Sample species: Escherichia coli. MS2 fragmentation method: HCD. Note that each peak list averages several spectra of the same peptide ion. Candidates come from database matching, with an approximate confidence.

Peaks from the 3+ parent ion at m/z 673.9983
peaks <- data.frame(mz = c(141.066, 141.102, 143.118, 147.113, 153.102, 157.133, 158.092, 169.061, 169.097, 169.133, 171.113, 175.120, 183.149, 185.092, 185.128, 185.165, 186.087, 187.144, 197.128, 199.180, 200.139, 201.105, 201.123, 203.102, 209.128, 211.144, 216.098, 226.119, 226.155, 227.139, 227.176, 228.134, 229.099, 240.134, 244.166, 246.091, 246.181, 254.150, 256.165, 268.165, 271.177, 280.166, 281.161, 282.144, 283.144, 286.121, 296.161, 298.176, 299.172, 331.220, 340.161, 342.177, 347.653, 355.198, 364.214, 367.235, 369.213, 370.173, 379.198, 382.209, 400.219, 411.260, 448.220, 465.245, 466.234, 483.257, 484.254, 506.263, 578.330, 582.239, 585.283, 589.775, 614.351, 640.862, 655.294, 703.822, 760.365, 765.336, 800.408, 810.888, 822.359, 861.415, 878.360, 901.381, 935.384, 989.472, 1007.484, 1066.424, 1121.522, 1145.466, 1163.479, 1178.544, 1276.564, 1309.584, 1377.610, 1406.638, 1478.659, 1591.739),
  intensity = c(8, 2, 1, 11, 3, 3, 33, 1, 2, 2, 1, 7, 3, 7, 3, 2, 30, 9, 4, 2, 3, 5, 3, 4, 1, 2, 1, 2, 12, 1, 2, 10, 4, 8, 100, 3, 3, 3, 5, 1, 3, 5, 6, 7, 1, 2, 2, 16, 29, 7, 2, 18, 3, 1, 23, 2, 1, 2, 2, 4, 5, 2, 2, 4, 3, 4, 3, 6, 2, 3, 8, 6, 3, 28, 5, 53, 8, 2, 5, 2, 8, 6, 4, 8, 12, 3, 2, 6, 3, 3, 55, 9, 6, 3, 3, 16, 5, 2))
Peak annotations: a_2 at 158.09, b_2-NH3 at 169.06, b_2 at 186.09, int(MGG) at 246.09, a_3 at 271.18, b_3-H2O at 281.16, y_5^2 at 282.14, int(PMG) at 286.12, b_3 at 299.17, b_4-H2O at 382.21, b_4 at 400.22, b_5-H2O at 483.26, b_5-H2O iso1 at 484.25, y_13^2 at 589.78, b_6 at 614.35, y_14^2 at 655.29, y_15^2 at 703.82, y_16^2 at 760.37, y_7 at 765.34, y_17^2 at 810.89, y_8 at 822.36, y_18^2 at 861.42, y_10-H2O at 989.47, y_10 at 1007.48, y_12 at 1121.52, y_13 at 1178.54, y_14 at 1309.58, y_15 at 1406.64
Top candidate: NALTTLPMGGGKGGSDFDPKG (confident)
PTMs: none
Calculated monoisotopic mass: 2018.9731 Da
Share of listed intensity explained: 35%
Bonds covered: 12 of 20
Protein match: NADP-specific glutamate dehydrogenase (gdhA, P00370)